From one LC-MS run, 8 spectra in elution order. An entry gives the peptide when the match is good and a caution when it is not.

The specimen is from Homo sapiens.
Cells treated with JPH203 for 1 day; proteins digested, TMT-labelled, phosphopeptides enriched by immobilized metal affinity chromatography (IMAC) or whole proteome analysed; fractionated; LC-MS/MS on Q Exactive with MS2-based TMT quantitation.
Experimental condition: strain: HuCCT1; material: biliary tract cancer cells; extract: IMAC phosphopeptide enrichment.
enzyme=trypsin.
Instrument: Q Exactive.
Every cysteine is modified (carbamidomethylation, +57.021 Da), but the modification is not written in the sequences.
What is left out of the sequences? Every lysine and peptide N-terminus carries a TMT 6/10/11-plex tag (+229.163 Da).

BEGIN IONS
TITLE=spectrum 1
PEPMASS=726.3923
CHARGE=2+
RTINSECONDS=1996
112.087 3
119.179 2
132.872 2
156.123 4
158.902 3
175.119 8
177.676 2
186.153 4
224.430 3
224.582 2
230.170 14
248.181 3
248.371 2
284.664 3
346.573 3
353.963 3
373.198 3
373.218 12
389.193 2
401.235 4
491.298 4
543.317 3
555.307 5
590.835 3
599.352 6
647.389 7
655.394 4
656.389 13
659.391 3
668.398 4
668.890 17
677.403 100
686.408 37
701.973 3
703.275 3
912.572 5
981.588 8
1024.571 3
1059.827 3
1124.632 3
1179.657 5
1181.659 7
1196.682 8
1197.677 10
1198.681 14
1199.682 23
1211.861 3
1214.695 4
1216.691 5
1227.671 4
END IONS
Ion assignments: y1 = 175.119, y3 = 373.218, b3 = 401.235, b5 = 555.307, b6 = 912.572, b7-H3PO4 = 981.588, b7-H3PO4++ = 491.298, parent-H3PO4++ = 677.403, R-NH3 immonium = 112.087, whole tag = 230.170
Likeliest peptide: GGGPGKS(ph)PTR, probability 99%
Elemental formula: C53[13C]8H105N16[15N]2O20P; Error: +0.1 ppm; Source protein: Mitotic-spindle organizing protein 2B (MZT2B, Q6NZ67); Protein positions: 146-155; Protein's organism: Homo sapiens; Residues whose order the peaks leave open: G1-G3, P4-G5, P8-T9

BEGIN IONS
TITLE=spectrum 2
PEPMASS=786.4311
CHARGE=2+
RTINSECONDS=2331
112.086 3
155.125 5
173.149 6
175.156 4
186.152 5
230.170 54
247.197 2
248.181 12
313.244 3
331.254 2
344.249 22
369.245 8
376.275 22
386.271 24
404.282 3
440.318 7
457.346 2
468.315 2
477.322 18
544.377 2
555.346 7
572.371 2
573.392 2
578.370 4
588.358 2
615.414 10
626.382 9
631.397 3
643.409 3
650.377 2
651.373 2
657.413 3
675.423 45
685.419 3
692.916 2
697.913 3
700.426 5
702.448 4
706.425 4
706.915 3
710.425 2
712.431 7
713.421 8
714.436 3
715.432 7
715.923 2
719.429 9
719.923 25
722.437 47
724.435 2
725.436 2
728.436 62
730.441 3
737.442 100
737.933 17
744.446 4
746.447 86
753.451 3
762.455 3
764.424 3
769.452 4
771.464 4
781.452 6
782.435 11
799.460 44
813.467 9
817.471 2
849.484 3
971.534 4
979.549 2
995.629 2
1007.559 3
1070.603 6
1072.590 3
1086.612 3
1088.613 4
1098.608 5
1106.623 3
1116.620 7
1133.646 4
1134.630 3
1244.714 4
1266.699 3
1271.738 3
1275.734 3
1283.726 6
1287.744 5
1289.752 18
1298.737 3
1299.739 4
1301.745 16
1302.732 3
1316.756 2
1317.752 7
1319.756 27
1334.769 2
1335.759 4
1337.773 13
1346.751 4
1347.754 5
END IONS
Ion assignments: y1 = 376.275, y2 = 477.322, y3 = 578.370, y4 = 675.423, b1 = 386.271, b3 = 572.371, b4 = 643.409, b5 = 730.441, y4-H2O = 657.413, y5-H3PO4 = 744.446, y9-H3PO4 = 1088.613, b2-NH3 = 468.315, b3-NH3 = 555.346, b4-NH3 = 626.382, b5-H2O = 712.431, b6-H3PO4 = 799.460, b9-H3PO4 = 1098.608, a2 = 457.346, a3 = 544.377, a4 = 615.414, a5 = 702.448, parent-H3PO4++ = 737.442, R-NH3 immonium = 112.086, whole tag = 230.170
Likeliest peptide: RVSASS(ph)PTTK, probability 95%
Elemental formula: C58[13C]8H117N16[15N]2O23P; Error: -0.6 ppm; Source protein: PHD finger protein 20 (PHF20, Q9BVI0); Protein positions: 514-523; Protein's organism: Homo sapiens; Residues whose order the peaks leave open: V2-S3

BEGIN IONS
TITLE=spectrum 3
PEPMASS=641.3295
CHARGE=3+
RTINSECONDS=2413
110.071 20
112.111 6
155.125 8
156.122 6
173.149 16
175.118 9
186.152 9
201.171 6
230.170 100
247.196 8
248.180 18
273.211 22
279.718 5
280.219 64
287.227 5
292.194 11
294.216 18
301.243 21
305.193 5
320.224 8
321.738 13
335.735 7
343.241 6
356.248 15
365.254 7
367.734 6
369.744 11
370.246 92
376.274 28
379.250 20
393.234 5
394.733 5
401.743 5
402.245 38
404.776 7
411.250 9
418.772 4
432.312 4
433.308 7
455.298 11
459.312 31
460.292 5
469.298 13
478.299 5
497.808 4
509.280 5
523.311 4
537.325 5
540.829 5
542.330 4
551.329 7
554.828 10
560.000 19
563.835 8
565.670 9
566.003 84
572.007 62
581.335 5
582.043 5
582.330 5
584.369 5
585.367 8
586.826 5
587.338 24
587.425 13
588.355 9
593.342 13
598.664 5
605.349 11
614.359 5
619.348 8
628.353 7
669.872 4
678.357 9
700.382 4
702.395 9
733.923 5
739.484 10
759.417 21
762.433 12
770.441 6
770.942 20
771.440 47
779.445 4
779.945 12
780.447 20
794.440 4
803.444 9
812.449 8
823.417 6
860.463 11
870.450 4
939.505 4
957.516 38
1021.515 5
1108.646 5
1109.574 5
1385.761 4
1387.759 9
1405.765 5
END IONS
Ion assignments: y1 = 376.274, y2 = 523.311, y5 = 823.417, y7 = 1021.515, b1 = 587.425, b1++ = 294.216, b2++ = 367.734, y2-CH4SO = 459.312, y3-CH4SO = 588.355, y4-CH4SO = 702.395, y5-CH4SO = 759.417, y6-CH4SO = 860.463, y7-CH4SO = 957.516, b3-H3PO4++ = 402.245, b7-H3PO4++ = 586.826, whole tag = 230.170
Likeliest peptide: KM(ox)S(ph)PTGNEM(ox)K, probability 90%
Elemental formula: C69[13C]12H140N16[15N]3O27PS2; Error: +0.4 ppm; Source protein: Sciellin (SCEL, O95171); Protein positions: 8-17; Protein's organism: Homo sapiens; Residues whose order the peaks leave open: P4-T5, G6-E8

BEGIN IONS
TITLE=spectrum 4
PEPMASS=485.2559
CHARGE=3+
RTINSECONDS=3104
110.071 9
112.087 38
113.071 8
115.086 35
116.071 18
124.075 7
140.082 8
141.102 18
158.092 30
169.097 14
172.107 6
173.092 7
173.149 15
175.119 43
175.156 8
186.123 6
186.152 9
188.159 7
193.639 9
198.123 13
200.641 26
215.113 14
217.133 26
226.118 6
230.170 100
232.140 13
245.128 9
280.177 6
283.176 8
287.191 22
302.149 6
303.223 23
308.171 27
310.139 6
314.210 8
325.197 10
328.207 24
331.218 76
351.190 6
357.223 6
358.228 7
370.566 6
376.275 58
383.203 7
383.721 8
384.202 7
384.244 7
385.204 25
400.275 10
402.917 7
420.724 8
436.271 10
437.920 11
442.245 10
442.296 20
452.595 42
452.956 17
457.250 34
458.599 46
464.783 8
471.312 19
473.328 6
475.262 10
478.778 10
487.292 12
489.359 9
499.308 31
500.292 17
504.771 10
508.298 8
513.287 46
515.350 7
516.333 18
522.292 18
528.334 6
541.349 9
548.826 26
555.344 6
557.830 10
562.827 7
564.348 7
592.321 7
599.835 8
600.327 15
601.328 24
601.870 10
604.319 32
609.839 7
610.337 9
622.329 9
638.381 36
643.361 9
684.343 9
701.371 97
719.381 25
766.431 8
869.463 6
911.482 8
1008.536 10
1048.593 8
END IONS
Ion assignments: y1 = 175.119, y2 = 232.140, b1 = 331.218, b3 = 499.308, b4++ = 328.207, b7++ = 478.778, y1-NH3 = 158.092, y2-NH3 = 215.113, y5-H3PO4 = 457.250, y6-H3PO4 = 604.319, y7-H3PO4 = 701.371, y7-H3PO4++ = 351.190, b4-NH3 = 638.381, b8-H3PO4++ = 513.287, b9-H3PO4++ = 562.827, a1 = 303.223, a2 = 400.275, a3 = 471.312, parent-H3PO4+++ = 452.595, internal PFG = 302.149, internal PAR = 325.197, R-NH3 immonium = 112.087, whole tag = 230.170
Likeliest peptide: TPARPFGS(ph)VGR, probability 99%
Elemental formula: C58[13C]4H102N18[15N]O19P; Error: +1.2 ppm; Source protein: Centrosomal protein of 170 kDa protein B (CEP170B, Q9Y4F5); Protein positions: 485-495; Protein's organism: Homo sapiens; Residues whose order the peaks leave open: P2-A3, P5-G7, S8-V9

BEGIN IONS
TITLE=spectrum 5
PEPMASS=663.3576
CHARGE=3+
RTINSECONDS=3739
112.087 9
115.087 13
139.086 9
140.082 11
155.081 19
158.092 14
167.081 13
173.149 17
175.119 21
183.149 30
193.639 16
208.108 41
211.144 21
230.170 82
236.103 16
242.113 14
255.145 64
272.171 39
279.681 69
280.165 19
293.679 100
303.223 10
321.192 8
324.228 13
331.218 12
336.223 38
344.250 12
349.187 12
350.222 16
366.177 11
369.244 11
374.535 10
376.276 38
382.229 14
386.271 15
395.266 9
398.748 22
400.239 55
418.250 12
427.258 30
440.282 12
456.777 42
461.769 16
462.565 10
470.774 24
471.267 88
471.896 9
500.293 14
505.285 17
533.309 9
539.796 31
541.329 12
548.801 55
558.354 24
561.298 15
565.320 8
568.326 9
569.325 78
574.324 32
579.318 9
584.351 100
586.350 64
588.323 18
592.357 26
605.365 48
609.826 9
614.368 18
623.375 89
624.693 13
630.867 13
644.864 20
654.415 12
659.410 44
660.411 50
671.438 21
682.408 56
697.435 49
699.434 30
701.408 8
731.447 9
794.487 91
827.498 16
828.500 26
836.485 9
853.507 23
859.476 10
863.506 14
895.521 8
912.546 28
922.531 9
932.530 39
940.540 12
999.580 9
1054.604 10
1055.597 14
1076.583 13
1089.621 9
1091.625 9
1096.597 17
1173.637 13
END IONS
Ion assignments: y1 = 175.119, y2 = 272.171, y4 = 471.267, y5 = 584.351, y6 = 697.435, y7 = 794.487, b1 = 386.271, b1++ = 193.639, b3 = 586.350, b3++ = 293.679, b4 = 699.434, b4++ = 350.222, b5++ = 398.748, b6 = 853.507, b6++ = 427.258, b7 = 940.540, b7++ = 470.774, y1-NH3 = 158.092, y2-NH3 = 255.145, y8-H3PO4 = 863.506, b2-NH3 = 440.282, b3-NH3 = 569.325, b4-NH3 = 682.408, b6-NH3 = 836.485, b6-H2O++ = 418.250, b7-H2O = 922.531, b7-H2O++ = 461.769, b8-H2O++ = 505.285, b9-H3PO4 = 1096.597, b9-H3PO4++ = 548.801, a3 = 558.354, a4 = 671.438, a7 = 912.546, internal PG = 155.081, internal LP-CO = 183.149, internal LP = 211.144, internal PGS = 242.113, internal PLL = 324.228, internal PLLA = 395.266, R-NH3 immonium = 112.087, whole tag = 230.170
Likeliest peptide: RAELPGSSS(ph)PLLAQPR, probability 75%; alternatively RAELPGSS(ph)SPLLAQPR, probability 25%
Source protein: Rho GTPase-activating protein 39 (ARHGAP39, Q9C0H5); Protein positions: 278-293; Protein's organism: Homo sapiens

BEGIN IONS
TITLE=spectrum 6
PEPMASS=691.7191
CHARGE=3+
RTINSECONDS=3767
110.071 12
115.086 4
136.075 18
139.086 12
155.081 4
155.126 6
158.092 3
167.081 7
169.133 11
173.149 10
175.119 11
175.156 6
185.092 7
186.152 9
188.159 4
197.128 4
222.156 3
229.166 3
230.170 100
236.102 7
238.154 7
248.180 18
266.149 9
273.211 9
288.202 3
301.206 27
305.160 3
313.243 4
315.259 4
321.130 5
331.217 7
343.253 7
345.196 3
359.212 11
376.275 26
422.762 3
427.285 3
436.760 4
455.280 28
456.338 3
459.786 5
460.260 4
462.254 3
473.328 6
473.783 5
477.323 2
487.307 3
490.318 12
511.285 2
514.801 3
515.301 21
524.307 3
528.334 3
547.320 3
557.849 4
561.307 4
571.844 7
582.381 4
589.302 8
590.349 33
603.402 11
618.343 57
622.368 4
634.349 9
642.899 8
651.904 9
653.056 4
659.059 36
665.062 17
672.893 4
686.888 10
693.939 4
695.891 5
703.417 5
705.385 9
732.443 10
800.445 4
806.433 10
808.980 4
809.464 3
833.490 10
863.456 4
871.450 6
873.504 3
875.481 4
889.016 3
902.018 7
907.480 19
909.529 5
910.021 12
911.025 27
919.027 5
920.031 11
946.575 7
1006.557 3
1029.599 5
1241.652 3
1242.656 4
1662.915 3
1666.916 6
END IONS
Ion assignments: y1 = 376.275, y2 = 490.318, y3 = 603.402, y4 = 732.443, y5 = 833.490, b1 = 359.212, b2 = 460.260, b3 = 589.302, b4++ = 473.783, y8-H3PO4++ = 693.939, y10-H3PO4++ = 808.980, b5-H3PO4 = 1029.599, b5-H3PO4++ = 515.301, b6-H3PO4++ = 571.844, b7-H3PO4++ = 622.368, b8-H3PO4++ = 686.888, b10-H3PO4++ = 800.445, a1 = 331.217, a3 = 561.307, parent-H3PO4+++ = 659.059, whole tag = 230.170
Likeliest peptide: ETEKT(ph)LTELNK, probability 85%; alternatively ETEKTLT(ph)ELNK, probability 10%
Elemental formula: C79[13C]12H157N17[15N]3O31P; Error: -1.0 ppm; Source protein: Synaptosomal-associated protein 23 (SNAP23, O00161); Protein positions: 68-78; Protein's organism: Homo sapiens; Residues whose order the peaks leave open: T5-L6

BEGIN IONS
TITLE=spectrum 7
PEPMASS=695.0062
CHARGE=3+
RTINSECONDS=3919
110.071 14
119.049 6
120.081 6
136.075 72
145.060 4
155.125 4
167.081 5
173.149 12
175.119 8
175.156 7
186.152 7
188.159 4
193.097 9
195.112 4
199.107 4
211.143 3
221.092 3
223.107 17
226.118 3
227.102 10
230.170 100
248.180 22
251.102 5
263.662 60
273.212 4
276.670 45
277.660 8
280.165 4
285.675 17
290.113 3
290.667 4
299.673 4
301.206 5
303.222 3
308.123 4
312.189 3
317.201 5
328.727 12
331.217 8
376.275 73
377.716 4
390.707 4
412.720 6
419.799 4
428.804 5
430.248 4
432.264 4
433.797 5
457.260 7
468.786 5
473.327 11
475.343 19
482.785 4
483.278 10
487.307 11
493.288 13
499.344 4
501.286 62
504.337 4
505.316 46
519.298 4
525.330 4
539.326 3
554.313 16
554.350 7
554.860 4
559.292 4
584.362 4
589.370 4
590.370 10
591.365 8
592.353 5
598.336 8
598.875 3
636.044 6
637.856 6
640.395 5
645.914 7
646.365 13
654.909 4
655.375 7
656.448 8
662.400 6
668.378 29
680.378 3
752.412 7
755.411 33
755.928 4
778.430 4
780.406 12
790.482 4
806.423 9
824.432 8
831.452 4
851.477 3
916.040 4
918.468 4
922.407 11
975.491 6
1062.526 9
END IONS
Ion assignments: y1 = 376.275, y2 = 505.316, y3 = 668.378, y4 = 755.411, y5 = 918.468, y6 = 975.491, y7 = 1062.526, b1 = 331.217, b2 = 432.264, b6 = 922.407, y2-H2O = 487.307, b3-H3PO4 = 501.286, b4-H3PO4 = 598.336, b6-H3PO4 = 824.432, a1 = 303.222, internal SGY-H2O = 290.113, internal SGY = 308.123, Y immonium = 136.075, whole tag = 230.170
Likeliest peptide: TTS(ph)PPEVSGYSYEK, probability 98%
Elemental formula: C84[13C]8H142N17[15N]2O33P; Error: +0.2 ppm; Source protein: Microtubule-associated protein 1B (MAP1B, P46821); Protein positions: 1963-1976; Protein's organism: Homo sapiens; Residues whose order the peaks leave open: S3-E6

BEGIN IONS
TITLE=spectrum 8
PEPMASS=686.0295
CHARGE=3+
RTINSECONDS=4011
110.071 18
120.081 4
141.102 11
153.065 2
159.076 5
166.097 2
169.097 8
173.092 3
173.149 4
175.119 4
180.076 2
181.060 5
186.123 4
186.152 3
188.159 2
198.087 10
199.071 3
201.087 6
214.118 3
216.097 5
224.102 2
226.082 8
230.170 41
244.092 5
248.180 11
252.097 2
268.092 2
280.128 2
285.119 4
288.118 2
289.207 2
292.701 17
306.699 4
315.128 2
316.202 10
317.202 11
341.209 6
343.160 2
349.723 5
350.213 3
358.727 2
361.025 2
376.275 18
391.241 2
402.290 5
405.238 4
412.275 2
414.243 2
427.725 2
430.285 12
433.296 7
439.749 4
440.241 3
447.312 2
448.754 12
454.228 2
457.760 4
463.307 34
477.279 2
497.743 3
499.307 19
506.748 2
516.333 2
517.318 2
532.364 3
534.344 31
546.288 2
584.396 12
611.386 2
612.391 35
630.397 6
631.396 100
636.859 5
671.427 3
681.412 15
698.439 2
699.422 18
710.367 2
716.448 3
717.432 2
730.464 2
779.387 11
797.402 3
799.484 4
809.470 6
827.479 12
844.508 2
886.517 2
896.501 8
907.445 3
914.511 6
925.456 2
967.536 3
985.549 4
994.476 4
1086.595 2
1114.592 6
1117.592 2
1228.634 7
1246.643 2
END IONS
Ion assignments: y1 = 376.275, y2 = 463.307, y3 = 534.344, y4 = 631.396, y4++ = 316.202, y5 = 730.464, y6 = 844.508, b1 = 317.202, b2 = 430.285, b4 = 710.367, b5 = 797.402, b6 = 925.456, y3-H2O = 516.333, y3-NH3 = 517.318, y6-NH3++ = 414.243, b2-H2O = 412.275, b3-H3PO4 = 499.307, b4-H3PO4 = 612.391, b5-H3PO4 = 699.422, b5-H2O = 779.387, b6-H3PO4 = 827.479, b6-H2O = 907.445, b7-H3PO4 = 914.511, b7-H2O = 994.476, b8-H3PO4 = 985.549, b9-H3PO4 = 1114.592, b10-H3PO4 = 1228.634, a1 = 289.207, a2 = 402.290, internal PA-CO = 141.102, internal SA = 159.076, internal PA = 169.097, internal AE-CO = 173.092, internal NV-CO = 186.123, internal SQ-H2O = 198.087, internal AE = 201.087, internal NV = 214.118, internal SQ = 216.097, internal EN-H2O = 226.082, internal EN = 244.092, internal SAE = 288.118, internal AEN = 315.128, internal ENV = 343.160, whole tag = 230.170
Likeliest peptide: SIS(ph)LSQSAENVPASK, probability 98%
Elemental formula: C79[13C]8H149N20[15N]2O32P; Error: +0.6 ppm; Source protein: Guanine nucleotide exchange factor subunit RIC1 (RIC1, Q4ADV7); Protein positions: 1015-1029; Protein's organism: Homo sapiens; Residues whose order the peaks leave open: S3-L4, S7-E9